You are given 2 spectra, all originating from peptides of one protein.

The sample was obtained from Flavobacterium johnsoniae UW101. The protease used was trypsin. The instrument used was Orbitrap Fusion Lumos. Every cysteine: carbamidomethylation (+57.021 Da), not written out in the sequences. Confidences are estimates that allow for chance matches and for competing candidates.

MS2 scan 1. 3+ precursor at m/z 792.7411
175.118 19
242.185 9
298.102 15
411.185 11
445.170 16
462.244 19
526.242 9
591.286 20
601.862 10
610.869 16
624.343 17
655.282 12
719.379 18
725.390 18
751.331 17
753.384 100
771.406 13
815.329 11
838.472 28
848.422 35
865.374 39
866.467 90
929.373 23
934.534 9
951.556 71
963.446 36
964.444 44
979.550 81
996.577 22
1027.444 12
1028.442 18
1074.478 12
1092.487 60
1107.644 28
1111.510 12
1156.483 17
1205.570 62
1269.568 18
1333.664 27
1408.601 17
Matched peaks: 175.118 is y1+; 526.242 is y4+; 655.282 is y5+; 1027.444 is y8+; 1156.483 is y9+; 1269.568 is y10+; 624.343 is b6+; 753.384 is b7+; 866.467 is b8+; 979.550 is b9+; 1107.644 is b10+; 610.869 is b11++; 462.244 is y4-CH4SO+; 591.286 is y5-CH4SO+; 719.379 is y6-CH4SO+; 848.422 is y7-CH4SO+; 963.446 is y8-CH4SO+; 1092.487 is y9-CH4SO+; 1205.570 is y10-CH4SO+; 1333.664 is y11-CH4SO+; 601.862 is b11-H2O++; 725.390 is a7+; 838.472 is a8+; 951.556 is a9+; 771.406 is p-CH4SO+++
Peptide candidates: {"RPIAGEELIKLEDEKEGM(ox)FR": 0.99}

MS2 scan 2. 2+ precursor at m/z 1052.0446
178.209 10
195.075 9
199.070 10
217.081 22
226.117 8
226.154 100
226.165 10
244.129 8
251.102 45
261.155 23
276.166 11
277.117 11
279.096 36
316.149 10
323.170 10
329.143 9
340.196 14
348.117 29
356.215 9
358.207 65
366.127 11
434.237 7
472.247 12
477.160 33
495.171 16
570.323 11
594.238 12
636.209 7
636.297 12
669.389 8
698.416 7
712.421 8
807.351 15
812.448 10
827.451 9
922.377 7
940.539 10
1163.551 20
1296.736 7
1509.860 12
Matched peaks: 261.155 is y2+; 358.207 is y3+; 472.247 is y4+; 698.416 is y6+; 827.451 is y7+; 940.539 is y8+; 1296.736 is y11+; 1509.860 is y13+; 279.096 is b2+; 366.127 is b3+; 495.171 is b4+; 594.238 is b5+; 807.351 is b7+; 922.377 is b8+; 1163.551 is b10+; 244.129 is y2-NH3+; 340.196 is y3-H2O+; 348.117 is b3-H2O+; 477.160 is b4-H2O+; 251.102 is a2+; 199.070 is internal SE-H2O; 217.081 is internal SE; 226.154 is internal PK; 316.149 is internal SEV; 329.143 is internal NVD; 356.215 is internal IIE
Peptide candidates: {"DYSEVNVDKIIELLNPKN": 0.99}

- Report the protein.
  HAD-superfamily hydrolase, subfamily IA, variant 3 (Fjoh_1356, A5FK74).

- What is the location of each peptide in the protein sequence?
  RPIAGEELIKLEDEKEGMFR (60-79), DYSEVNVDKIIELLNPKN (204-221).

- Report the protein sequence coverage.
  38 of its 221 residues (17%).